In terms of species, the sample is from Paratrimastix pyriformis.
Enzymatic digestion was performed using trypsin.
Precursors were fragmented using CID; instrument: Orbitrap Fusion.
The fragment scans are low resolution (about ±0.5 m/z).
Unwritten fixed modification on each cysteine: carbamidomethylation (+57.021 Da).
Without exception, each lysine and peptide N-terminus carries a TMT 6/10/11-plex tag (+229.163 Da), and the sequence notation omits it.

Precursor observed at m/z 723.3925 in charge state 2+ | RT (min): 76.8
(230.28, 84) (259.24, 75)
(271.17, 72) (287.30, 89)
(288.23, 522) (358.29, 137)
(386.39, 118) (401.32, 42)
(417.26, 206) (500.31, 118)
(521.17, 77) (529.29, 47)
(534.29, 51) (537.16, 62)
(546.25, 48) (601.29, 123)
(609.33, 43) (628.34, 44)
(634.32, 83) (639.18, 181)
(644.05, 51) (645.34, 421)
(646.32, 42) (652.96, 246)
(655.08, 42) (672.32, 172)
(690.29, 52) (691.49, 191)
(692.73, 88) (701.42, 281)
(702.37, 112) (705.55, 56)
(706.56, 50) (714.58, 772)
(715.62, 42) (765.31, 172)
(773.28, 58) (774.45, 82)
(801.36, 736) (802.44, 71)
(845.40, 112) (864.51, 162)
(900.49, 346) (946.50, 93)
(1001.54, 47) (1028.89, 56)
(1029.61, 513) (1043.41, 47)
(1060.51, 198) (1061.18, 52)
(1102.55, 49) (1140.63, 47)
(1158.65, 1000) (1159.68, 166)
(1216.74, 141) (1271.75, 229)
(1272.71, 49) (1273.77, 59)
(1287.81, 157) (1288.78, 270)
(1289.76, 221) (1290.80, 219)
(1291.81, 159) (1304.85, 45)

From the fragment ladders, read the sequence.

Neutral mass 1444.770 Da (precursor m/z 723.3925, 2+).

y-ion ladder, read starting at the C-terminus, from H2O plus a proton (19.018):
y2 288.23: +269.21 = a gap consistent with L/I + R
y3 417.26: +129.03 = E
y4 546.25: +128.99 = E
y5 645.34: +99.09 = V
y6 774.45: +129.11 = E
y7 845.40: +70.95 = A
y8 946.50: +101.10 = T
y9 1060.51: +114.01 = N
What is left from the last y ion to MH+: 385.27 = a gap consistent with R, or G + V, after taking off the terminal +229.16

b series, N-terminal residue first, counted from a proton (1.007):
b1 287.30: +286.29 = G with the terminal +229.16
b2 386.39: +99.09 = V
b3 500.31: +113.92 = N
b4 601.29: +100.98 = T
b5 672.32: +71.03 = A
b6 801.36: +129.04 = E
b7 900.49: +99.13 = V
b8 1029.61: +129.12 = E
b9 1158.65: +129.04 = E
b10 1271.75: +113.10 = L/I
What is left from the last b ion to MH+ less water: 156.02 = R

It matches GVNTAEVEELR, which is 1444.772 Da by calculation. These steps cannot tell L from I.

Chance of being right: 99%
Fragment annotation: 259.24 (a1+), 271.17 (y2-NH3+), 287.30 (b1+), 288.23 (y2+), 358.29 (a2+), 386.39 (b2+), 417.26 (y3+), 500.31 (b3+), 529.29 (y4-NH3+), 546.25 (y4+), 601.29 (b4+), 628.34 (y5-NH3+), 645.34 (y5+), 646.32 (y5+ 13C), 672.32 (b5+), 714.58 (parent-H2O++), 774.45 (y6+), 801.36 (b6+), 802.44 (b6+ 13C), 845.40 (y7+), 900.49 (b7+), 946.50 (y8+), 1001.54 (a8+), 1029.61 (b8+), 1043.41 (y9-NH3+), 1060.51 (y9+), 1140.63 (b9-H2O+), 1158.65 (b9+), 1271.75 (b10+), 1272.71 (b10+ 13C)